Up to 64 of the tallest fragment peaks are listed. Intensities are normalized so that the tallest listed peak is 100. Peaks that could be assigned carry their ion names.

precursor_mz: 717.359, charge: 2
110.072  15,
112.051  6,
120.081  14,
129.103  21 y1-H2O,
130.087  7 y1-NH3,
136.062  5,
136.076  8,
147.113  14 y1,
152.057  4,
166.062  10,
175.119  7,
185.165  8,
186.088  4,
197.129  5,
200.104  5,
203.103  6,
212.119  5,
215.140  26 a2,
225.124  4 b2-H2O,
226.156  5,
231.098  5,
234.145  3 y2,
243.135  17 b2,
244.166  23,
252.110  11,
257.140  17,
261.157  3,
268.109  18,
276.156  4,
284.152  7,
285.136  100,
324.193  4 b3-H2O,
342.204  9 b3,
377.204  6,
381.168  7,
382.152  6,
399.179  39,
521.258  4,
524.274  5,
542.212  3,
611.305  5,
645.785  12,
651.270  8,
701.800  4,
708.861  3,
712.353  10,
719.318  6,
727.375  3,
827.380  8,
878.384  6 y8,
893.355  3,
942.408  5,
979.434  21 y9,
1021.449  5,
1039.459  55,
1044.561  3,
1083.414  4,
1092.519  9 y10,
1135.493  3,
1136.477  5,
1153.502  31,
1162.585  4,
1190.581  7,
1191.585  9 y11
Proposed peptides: {"EIVITNQESGESK": "65%", "EIIVTNQESGESK": "10%"}
These differ by one swap of neighbours.

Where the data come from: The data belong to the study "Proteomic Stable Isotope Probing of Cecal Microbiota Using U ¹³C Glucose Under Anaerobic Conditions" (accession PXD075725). Sample conditions: organism: mouse cecal microbiota; treatment: 100% U-13C glucose labelling; medium: deoxygenated M9 medium with 0.3 g/L sodium thioglycolate; setting: anaerobic incubation. Digestion was done with trypsin. Spectra from Orbitrap Fusion Lumos, fragmentation method HCD.